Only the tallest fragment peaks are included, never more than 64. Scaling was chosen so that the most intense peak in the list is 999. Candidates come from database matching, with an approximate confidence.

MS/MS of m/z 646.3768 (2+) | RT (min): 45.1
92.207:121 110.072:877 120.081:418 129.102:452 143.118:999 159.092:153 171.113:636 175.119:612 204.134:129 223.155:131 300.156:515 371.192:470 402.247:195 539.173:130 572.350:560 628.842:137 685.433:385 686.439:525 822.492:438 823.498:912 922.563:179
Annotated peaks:
175.119 → y1
402.247 → y4
572.350 → y6
685.433 → y7
822.492 → y8
171.113 → b2
300.156 → b3
371.192 → b4
143.118 → a2
110.072 → immonium H
Candidate: GIEAVHLAVGVAR
Certainty: firm, 99%
Formula: C57H98N18O16
Share of listed intensity explained: 63%
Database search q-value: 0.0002
Order not fixed by the main ion series: G1-I2, A8-V9, G10-A12

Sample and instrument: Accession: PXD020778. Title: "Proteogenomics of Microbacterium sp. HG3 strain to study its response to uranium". The sample derives from Microbacterium sp. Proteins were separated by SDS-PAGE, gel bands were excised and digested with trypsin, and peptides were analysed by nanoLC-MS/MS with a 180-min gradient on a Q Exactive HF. Sample conditions: strain: HG3. Enzyme used for proteolysis: trypsin. The data come from Q Exactive HF.